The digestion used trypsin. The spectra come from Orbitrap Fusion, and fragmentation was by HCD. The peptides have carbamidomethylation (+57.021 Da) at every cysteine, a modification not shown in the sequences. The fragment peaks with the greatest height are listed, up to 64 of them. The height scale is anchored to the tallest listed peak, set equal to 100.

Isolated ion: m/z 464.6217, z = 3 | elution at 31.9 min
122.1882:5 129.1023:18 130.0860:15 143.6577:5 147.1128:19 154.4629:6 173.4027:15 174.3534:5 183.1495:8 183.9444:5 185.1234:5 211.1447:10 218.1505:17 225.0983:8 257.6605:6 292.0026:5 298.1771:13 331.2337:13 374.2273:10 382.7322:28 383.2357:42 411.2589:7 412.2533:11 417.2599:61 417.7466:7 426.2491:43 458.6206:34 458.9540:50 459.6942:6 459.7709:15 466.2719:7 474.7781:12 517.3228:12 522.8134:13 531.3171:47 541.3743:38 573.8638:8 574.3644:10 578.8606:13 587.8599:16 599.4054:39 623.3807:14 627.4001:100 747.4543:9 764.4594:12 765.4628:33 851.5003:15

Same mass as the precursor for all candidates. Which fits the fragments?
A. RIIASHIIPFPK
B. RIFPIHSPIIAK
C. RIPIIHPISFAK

Option B. Tally of matched b and y ions: 3 for A, 17 for B and 4 for C.

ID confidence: very high
Peak labels: [(129.1023, "y1-H2O"), (130.0860, "y1-NH3"), (147.1128, "y1"), (183.1495, "int(PI-CO)"), (211.1447, "int(PI)"), (218.1505, "y2"), (225.0983, "int(HS)"), (257.6605, "b4^2"), (298.1771, "int(SPI)"), (331.2337, "y3"), (374.2273, "y7-H2O^2"), (382.7322, "b6^2"), (383.2357, "y7^2"), (411.2589, "int(SPII)"), (417.2599, "b3"), (426.2491, "b7^2"), (458.6206, "prec-H2O^3"), (458.9540, "prec-NH3^3"), (474.7781, "b8^2"), (531.3171, "b9^2"), (541.3743, "y5"), (578.8606, "b10-H2O^2"), (587.8599, "b10^2"), (599.4054, "a5"), (623.3807, "b11^2"), (627.4001, "b5"), (747.4543, "y7-H2O"), (764.4594, "b6"), (765.4628, "y7"), (851.5003, "b7")]